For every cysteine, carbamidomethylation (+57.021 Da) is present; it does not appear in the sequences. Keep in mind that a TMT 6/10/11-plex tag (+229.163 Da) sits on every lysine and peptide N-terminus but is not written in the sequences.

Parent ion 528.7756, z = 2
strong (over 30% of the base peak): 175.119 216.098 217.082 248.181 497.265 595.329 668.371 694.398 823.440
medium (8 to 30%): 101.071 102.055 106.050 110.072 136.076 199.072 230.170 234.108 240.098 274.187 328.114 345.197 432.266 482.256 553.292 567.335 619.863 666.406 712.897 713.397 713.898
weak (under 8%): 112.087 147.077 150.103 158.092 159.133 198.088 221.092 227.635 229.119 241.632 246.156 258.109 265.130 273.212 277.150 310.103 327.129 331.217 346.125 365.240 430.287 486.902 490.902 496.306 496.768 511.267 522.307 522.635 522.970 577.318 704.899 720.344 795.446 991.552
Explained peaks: 101.071: imm(Q), 102.055: imm(E), 106.050: y1, 136.076: imm(Y), 216.098: y2-H2O, 217.082: y2-NH3, 230.170: cleaved tag, 234.108: y2, 331.217: b1, 346.125: y3-NH3, 432.266: b2, 567.335: a3, 577.318: b3-H2O, 595.329: b3, 666.406: a4, 694.398: b4, 795.446: a5, 823.440: b5
Sequences that fit: {"TTYVEQS": "near certain, 98%"}
Precursor error: +2.7 ppm; Intensity explained: 45%; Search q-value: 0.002; From protein: Ferrous iron transport protein B (feoB, A0ABX6NLI3); Protein positions: 829-835; Taxon: Oceanidesulfovibrio marinus; Order not fixed by the main ion series: none

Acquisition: Material from Oceanidesulfovibrio marinus was analysed. Sample details: run type: fraction series; strain: CS1; material: cells. Enzyme: trypsin. The peptide ions were fragmented by HCD; the mass spectrometer was Q Exactive Plus.